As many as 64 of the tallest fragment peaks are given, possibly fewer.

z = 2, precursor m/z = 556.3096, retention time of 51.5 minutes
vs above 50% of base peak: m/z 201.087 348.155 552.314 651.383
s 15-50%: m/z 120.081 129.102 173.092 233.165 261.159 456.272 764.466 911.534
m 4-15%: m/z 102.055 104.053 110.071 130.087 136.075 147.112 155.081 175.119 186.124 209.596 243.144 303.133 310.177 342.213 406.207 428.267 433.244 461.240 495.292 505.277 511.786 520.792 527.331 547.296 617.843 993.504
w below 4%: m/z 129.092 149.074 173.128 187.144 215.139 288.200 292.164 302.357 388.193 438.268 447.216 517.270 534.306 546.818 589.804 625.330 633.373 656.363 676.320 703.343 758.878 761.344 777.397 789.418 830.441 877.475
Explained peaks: [(102.055, "immonium E"), (120.081, "immonium F"), (129.102, "y1-H2O"), (130.087, "y1-NH3"), (136.075, "immonium Y"), (147.112, "y1"), (173.092, "a2"), (186.124, "int GK"), (201.087, "b2"), (233.165, "int FI-CO"), (243.144, "int GGK"), (261.159, "int FI"), (292.164, "y2-H2O"), (310.177, "y2"), (342.213, "int VGGK"), (348.155, "b3"), (406.207, "int GGKY"), (433.244, "a4"), (438.268, "y3"), (456.272, "y8++"), (461.240, "b4"), (495.292, "y4"), (511.786, "y9-H2O++"), (520.792, "y9++"), (552.314, "y5"), (651.383, "y6"), (764.466, "y7"), (911.534, "y8")]
Plausible peptides:
1. AEFIVGGKYK | near certain, 99%
Mods: none; Theoretical neutral mass: 1110.6073 Da; Mass error: -2.4 ppm; Matched intensity: 83%; Cleavages seen: 9 of 9; Observed mass: 1110.605 Da; Order not shown by the fragments: none

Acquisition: Organism of origin: Homo sapiens. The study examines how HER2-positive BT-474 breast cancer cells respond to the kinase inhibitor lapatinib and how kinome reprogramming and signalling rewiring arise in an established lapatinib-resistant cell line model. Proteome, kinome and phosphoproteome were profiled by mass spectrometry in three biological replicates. The sample: material: cultured breast cancer cells. Proteins were digested with trypsin. Ion dissociation was performed by HCD.